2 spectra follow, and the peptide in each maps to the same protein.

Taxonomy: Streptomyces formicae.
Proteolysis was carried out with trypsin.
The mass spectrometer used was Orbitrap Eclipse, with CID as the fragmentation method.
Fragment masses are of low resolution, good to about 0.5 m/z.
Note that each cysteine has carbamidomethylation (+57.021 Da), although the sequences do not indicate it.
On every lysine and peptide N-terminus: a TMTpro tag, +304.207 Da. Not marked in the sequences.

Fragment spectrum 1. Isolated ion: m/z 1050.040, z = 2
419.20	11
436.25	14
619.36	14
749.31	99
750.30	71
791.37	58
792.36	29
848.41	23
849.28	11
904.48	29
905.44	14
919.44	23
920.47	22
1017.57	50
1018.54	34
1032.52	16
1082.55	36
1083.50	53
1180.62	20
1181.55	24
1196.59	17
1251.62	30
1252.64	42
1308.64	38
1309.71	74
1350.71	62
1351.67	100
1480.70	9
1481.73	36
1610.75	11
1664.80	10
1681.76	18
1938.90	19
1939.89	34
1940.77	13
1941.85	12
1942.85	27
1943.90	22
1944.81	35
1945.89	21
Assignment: NAEGDLIYAVPSEGGFR
Confidence: 0.99
Fragment ions:
436.25: y(4)
749.31: y(7)
848.41: y(8)
919.44: y(9)
1082.55: y(10)
1308.64: y(12)
1480.70: y(14)
419.20: b(1)
619.36: b(3)
791.37: b(5)
904.48: b(6)
1017.57: b(7)
1180.62: b(8)
1251.62: b(9)
1350.71: b(10)
792.36: b(5) isotope
849.28: y(8) isotope
905.44: b(6) isotope
1018.54: b(7) isotope

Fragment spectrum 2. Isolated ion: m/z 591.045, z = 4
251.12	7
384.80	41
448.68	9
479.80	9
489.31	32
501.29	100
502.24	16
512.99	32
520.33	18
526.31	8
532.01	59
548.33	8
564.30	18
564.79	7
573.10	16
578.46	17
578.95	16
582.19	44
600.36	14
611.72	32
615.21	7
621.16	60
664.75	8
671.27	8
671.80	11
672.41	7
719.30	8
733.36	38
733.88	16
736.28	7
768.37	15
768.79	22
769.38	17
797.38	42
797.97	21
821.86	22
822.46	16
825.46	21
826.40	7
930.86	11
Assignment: SQAQGNEHGDHAGPAVPQTR
Confidence: 0.99
Fragment ions:
501.29: y(4)
251.12: y(4)++
600.36: y(5)
671.27: y(6)
768.37: y(7)
384.80: y(7)++
825.46: y(8)
671.80: y(13)++
736.28: y(14)++
821.86: y(16)++
548.33: y(16)+++
520.33: b(2)
719.30: b(4)
578.95: b(8)++
664.75: b(10)++
733.36: b(11)++
489.31: b(11)+++
768.79: b(12)++
512.99: b(12)+++
797.38: b(13)++
532.01: b(13)+++
564.30: b(14)+++
930.86: b(16)++
621.16: b(16)+++
448.68: y(9)++ or y(13)+++
502.24: y(4) isotope
826.40: y(8) isotope

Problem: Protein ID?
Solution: Arginine repressor (argR, A0A291Q3P0).

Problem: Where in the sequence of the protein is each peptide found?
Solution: SQAQGNEHGDHAGPAVPQTR (2-21), NAEGDLIYAVPSEGGFR (73-89).

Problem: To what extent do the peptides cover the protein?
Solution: Covered: 37 of 181 residues = 20%.